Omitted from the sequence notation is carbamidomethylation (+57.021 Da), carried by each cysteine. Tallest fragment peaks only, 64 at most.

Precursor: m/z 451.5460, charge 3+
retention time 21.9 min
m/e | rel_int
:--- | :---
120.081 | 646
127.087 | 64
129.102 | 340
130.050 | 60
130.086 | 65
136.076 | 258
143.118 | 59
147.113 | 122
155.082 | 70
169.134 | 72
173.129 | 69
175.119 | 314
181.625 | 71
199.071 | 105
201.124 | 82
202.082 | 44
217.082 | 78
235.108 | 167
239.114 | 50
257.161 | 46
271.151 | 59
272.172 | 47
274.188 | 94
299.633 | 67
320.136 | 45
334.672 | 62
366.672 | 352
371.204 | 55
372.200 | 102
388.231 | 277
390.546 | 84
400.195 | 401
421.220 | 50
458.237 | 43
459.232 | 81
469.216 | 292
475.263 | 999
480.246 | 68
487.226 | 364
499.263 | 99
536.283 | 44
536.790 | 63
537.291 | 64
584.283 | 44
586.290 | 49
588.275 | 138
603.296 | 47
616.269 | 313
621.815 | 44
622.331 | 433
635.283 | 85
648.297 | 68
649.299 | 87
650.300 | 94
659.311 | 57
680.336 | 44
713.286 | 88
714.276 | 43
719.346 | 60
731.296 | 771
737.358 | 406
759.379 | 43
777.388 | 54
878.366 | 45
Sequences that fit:
1. RGGESEDFSNVR [0.99]
Modifications: none; Theoretical neutral mass: 1351.6117 Da; Error: +3.3 ppm; Backbone bonds with an ion: 9 of 11; Precursor neutral mass: 1351.616 Da; Order not fixed by the main ion series: R1-G3
Ions assigned: F immonium = 120.081, y1 = 175.119, internal-ES-H2O = 199.071, internal-SN = 202.082, internal-ES = 217.082, internal-FS = 235.108, y2-NH3 = 257.161, b3 = 271.151, y2 = 274.188, b6-H2O^2 = 299.633, y3-NH3 = 371.204, a4 = 372.200, y3 = 388.231, b4 = 400.195, y4-NH3 = 458.237, a5 = 459.232, b5-H2O = 469.216, y4 = 475.263, b5 = 487.226, a6 = 588.275, b6 = 616.269, y5 = 622.331, b7-H2O = 713.286, b7-NH3 = 714.276, y6-H2O = 719.346, b7 = 731.296, y6 = 737.358, b8 = 878.366

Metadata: Species of origin: Cricetulus griseus. Sample conditions: strain: CHO-K1GS (non-antibody producing); material: cell pellet; medium: CD FortiCHO with 4 mM L-glutamine; treatment: cycloheximide before harvest; dose: 100 µg/ml for 5 min; time: 96 h (exponential phase). Protease: trypsin. Which instrument and fragmentation? Orbitrap Eclipse and HCD.